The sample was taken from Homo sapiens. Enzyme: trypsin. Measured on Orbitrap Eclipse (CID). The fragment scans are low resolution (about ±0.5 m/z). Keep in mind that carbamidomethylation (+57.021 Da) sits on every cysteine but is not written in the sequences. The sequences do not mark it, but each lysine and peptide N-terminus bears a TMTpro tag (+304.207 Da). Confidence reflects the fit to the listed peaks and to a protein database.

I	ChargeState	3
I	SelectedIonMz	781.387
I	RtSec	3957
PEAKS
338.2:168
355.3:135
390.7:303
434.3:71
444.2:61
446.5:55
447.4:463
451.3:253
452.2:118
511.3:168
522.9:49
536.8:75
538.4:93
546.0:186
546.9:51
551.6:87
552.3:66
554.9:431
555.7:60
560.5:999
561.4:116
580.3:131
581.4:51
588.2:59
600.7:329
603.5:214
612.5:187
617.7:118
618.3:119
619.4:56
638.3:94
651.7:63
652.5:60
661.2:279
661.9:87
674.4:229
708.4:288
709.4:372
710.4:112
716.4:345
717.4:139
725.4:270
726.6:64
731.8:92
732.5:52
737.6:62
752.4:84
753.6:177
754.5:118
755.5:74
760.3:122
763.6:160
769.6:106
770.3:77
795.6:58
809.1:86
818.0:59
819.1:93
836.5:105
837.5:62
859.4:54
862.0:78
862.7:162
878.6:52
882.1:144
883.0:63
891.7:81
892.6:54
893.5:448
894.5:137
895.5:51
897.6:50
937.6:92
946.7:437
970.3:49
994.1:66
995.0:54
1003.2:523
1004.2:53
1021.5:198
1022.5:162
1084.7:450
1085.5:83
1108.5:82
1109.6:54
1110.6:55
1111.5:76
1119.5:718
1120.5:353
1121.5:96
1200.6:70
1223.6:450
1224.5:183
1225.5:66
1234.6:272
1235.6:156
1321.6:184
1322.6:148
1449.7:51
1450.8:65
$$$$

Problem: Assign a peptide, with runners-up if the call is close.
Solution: EGM[+15.9949]AALQSDPWQQELYR [0.99]

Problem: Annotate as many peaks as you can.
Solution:
560.5,y8++
1119.5,y8+
1003.2,b15++
447.4,b6++
1223.6,b9+
1084.7,b16++
893.5,b6+
946.7,b14++
554.9,b8++
709.4,b4+
1120.5,y8+ iso1
716.4,y11-H2O++
390.7,b5++
708.4,y5+
661.2,y10++ or b10++
1234.6,y9+
725.4,y11++
451.3,y3+
603.5,b9-H2O++
1021.5,b7+
612.5,b9++
546.0,b8-H2O++
1321.6,y10+
1224.5,b9+ iso1
338.2,y2+
1022.5,y7+
1235.6,y9+ iso1
1322.6,y10+ iso1
882.1,b13++
894.5,b6+ iso1
580.3,y4+
617.7,y9++
710.4,b4+ iso1
836.5,y6+
638.3,b3+
937.6,b14-H2O++
752.4,a5+
1108.5,b8+
994.1,b15-H2O++
837.5,y6+ iso1
1109.6,b8+ iso1
1449.7,y11+
581.4,y4+ iso1

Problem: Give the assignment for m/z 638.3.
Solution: Identity of m/z 638.3: b3+ - the first 3 residues (EGM), charge 1+.

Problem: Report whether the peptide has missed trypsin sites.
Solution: It has none.